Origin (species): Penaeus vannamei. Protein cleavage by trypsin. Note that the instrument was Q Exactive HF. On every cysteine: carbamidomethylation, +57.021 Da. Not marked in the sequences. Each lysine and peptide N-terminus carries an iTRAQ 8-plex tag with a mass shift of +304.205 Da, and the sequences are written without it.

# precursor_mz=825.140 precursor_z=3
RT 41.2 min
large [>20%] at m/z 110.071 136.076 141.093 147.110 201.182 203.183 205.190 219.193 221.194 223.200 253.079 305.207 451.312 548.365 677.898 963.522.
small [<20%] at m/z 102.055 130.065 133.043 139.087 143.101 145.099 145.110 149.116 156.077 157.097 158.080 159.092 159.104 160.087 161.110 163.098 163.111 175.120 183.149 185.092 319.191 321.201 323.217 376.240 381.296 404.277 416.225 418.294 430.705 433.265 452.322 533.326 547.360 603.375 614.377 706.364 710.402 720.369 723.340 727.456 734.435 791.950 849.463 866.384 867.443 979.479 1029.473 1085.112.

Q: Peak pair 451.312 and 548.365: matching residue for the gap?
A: Delta = 97.053; match: proline (P) (residue mass 97.053).

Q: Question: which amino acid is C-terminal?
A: Lysine, i.e. K.

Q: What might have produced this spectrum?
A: QGLGKFDVEDIDPK
Reliability: 0.99

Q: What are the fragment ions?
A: imm. E (102.055), b1 (433.265), y1 (451.312), y2 (548.365), b3 (603.375), b7++ (677.898), b9++ (791.950), b10++ (849.463), b12++ (963.522)

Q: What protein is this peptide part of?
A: Chitinase (C7M84_014271, A0A423STZ3), residues 64 to 77 (not unique: other genes encoding it, 5).